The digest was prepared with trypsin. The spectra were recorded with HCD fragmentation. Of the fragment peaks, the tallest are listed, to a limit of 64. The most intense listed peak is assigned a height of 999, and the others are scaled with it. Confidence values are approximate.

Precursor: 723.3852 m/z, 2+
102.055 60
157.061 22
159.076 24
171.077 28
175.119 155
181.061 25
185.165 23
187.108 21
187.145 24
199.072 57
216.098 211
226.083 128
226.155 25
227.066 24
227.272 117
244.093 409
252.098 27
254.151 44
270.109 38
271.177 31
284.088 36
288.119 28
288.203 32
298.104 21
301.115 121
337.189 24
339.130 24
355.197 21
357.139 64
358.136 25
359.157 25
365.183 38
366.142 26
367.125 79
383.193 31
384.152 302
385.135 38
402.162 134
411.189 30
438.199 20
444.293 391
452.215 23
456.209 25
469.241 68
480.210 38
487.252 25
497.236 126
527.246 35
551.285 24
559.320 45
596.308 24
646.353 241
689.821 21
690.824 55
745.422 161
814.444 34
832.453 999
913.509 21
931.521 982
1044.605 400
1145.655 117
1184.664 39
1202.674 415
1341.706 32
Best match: NEGTIVSVSDGVIR
Chance of being right: 0.99
Not ruled out: n/a
Modified residues: none | Formula: C60H104N18O23 | Monoisotopic mass: 1444.7522 Da | Mass error: +2.5 ppm | Explained intensity: 84% | Cleavage: one end was not made by the enzyme | Order not fixed by the main ion series: N1-E2, G11-V12
Fragment matches: y1 +R 175.119, y2 +I 288.203, y4 +GV 444.293, y5 +D 559.320, y6 +S 646.353, y7 +V 745.422, y8 +S 832.453, y9 +V 931.521, y10 +I 1044.605, y11 +T 1145.655, y12 +G 1202.674, b2 +NE 244.093, b3 +G 301.115, b4 +T 402.162, y2-NH3 271.177, y8-H2O 814.444, y9-H2O 913.509, y12-H2O 1184.664, b2-H2O 226.083, b2-NH3 227.066, b3-NH3 284.088, b4-H2O 384.152, b4-NH3 385.135, b5-H2O 497.236, b6-H2O 596.308, a2 216.098, internal-GT 159.076, internal-VS 187.108, internal-EGT-H2O 270.109, internal-EGT 288.119, internal-VSDG 359.157, imm. E 102.055